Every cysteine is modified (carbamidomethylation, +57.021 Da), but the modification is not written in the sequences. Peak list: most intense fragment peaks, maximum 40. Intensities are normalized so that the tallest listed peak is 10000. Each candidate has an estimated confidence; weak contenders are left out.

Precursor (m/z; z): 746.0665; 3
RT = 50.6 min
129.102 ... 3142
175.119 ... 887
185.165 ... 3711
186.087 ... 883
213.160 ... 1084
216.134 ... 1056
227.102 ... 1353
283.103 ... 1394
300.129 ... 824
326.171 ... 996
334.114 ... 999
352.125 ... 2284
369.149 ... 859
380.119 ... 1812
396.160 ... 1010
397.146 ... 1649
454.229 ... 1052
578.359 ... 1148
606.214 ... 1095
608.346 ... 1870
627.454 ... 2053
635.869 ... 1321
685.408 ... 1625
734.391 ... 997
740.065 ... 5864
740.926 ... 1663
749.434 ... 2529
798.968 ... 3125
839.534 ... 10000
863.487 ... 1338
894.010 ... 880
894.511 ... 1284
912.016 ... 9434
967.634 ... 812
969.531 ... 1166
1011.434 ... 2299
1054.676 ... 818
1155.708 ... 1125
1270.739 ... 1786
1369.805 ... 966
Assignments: 175.12 [y1]; 627.45 [y5]; 839.53 [y7]; 967.63 [y8]; 1155.71 [y10]; 578.36 [y10(2+)]; 1270.74 [y11]; 635.87 [y11(2+)]; 1369.81 [y12]; 685.41 [y12(2+)]; 749.43 [y13(2+)]; 798.97 [y14(2+)]; 863.49 [y15(2+)]; 912.02 [y16(2+)]; 186.09 [b2]; 300.13 [b3]; 740.93 [y13-17(2+)]; 283.10 [b3-17]; 396.16 [b4-18]; 397.15 [b4-17]; 740.07 [precursor-18(3+)]; 216.13 [internal-SK]; 227.10 [internal-PE]; 326.17 [internal-PEV]; 454.23 [internal-PEVQ]
Best candidate: QGNNPEVQVDTSKPDILILR (prob. 99%)
Calculated mass: 2235.1859 Da
Error: -3.7 ppm
Share of listed intensity explained: 70%
Source protein: Glypican-4 (GPC4, O75487)
Order not shown by the fragments: Q1-G2, T11-S12, P14-D15

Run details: Sampled organism(s): Homo sapiens. The peptide ions were fragmented by HCD.